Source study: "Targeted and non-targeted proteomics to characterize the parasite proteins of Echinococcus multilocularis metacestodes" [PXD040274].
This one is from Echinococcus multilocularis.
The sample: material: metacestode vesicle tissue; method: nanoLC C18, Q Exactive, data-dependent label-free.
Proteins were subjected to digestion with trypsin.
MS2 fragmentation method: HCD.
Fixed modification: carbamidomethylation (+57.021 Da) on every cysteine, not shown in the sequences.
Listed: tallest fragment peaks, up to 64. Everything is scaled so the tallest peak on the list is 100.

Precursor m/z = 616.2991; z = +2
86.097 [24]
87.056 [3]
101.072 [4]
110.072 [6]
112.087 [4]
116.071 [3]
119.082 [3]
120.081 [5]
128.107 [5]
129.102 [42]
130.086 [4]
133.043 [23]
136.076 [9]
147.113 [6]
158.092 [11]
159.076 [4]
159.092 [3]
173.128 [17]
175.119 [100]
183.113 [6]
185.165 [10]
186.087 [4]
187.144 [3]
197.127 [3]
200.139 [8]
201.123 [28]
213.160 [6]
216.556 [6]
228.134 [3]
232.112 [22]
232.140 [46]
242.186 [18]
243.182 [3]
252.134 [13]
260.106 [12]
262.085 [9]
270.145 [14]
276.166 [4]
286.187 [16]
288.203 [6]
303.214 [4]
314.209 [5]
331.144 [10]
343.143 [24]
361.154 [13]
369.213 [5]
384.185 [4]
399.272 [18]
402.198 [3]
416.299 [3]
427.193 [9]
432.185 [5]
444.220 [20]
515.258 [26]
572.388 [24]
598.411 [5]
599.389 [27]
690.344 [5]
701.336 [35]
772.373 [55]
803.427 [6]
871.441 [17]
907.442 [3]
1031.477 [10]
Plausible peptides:
1) VTCVAWAPDGR: firm
Molecular formula: C53H82N16O16S; Theoretical neutral mass: 1230.5815 Da; Mass error: +1.7 ppm; Intensity explained: 59%; Bond coverage: 8 of 10; Taxon: Echinococcus multilocularis; Residues whose order the peaks leave open: V1-T2, P8-D9
Annotated peaks: 112.09 -> immonium R-NH3; 133.04 -> immonium C(cam); 158.09 -> y1-NH3; 159.09 -> immonium W; 173.13 -> a2; 175.12 -> y1; 183.11 -> b2-H2O; 201.12 -> b2; 232.11 -> internal-CV-CO; 232.14 -> y2; 260.11 -> internal-CV; 262.09 -> internal-TC; 331.14 -> internal-CVA; 343.14 -> b3-H2O; 361.15 -> b3; 427.19 -> y4-NH3; 444.22 -> y4; 515.26 -> y5; 701.34 -> y6; 772.37 -> y7; 871.44 -> y8; 1031.48 -> y9